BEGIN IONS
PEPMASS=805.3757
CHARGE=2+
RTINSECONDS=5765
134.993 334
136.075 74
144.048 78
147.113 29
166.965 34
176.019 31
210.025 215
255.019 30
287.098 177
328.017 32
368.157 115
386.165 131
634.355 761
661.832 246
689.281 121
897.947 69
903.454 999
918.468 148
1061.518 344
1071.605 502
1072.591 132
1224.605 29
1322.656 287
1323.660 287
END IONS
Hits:
  VGGGDYGTPGDPNYIK, probability 0.90
Modified residues: none | Chemical formula: C71H104N18O25 | Bonds covered: 5 of 15 | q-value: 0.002 | Species: Pseudomonas putida | Observed mass: 1608.737 Da | Order not shown by the fragments: V1-D5, G7-T8, P9-D11, P12-I15
Peak labels: imm Y (136.08), y1 (147.11), int. GGGD (287.10), b5-H2O (368.16), b5 (386.17), y5 (634.36), b8-H2O (689.28), y8 (903.45), y10 (1061.52)

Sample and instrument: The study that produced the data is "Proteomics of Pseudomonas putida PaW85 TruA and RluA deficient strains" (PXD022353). Sampled organism(s): Pseudomonas putida KT2440. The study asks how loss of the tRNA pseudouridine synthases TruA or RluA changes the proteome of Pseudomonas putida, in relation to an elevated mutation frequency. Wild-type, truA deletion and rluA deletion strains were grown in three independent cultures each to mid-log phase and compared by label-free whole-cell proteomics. Sample conditions: strain: PaW85 (KT2440 isogenic); material: whole cells; genotype: truA deletion; medium: M9 glucose + casamino acids; time: mid-log phase. Proteins were proteolysed with trypsin. Instrument | LTQ Orbitrap XL.